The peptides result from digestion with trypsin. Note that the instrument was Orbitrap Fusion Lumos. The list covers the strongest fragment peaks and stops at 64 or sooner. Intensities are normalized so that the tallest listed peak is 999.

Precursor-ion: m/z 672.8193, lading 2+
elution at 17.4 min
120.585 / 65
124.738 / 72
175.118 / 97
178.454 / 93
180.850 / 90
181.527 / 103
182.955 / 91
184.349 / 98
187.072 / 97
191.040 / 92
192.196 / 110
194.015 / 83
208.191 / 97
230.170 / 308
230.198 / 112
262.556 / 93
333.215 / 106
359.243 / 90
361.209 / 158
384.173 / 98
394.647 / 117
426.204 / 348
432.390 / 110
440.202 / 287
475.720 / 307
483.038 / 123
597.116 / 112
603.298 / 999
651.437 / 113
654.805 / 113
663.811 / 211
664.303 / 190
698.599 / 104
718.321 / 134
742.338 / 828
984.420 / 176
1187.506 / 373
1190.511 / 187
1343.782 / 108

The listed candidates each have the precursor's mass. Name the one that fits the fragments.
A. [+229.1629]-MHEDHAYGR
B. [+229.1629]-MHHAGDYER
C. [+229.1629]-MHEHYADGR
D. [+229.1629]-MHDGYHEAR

It's A: [+229.1629]-MHEDHAYGR. Ion types: b and y; matched: 8 for A, 3 for B, 4 for C and 3 for D.

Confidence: 99%
Matched peaks: y1 (175.118), intact tag (230.170), a1 (333.215), b1 (361.209), b5++ (440.202), b6++ (475.720), y5 (603.298), precursor-H2O++ (663.811), precursor-NH3++ (664.303), y6 (718.321), b4 (742.338), y8 (984.420)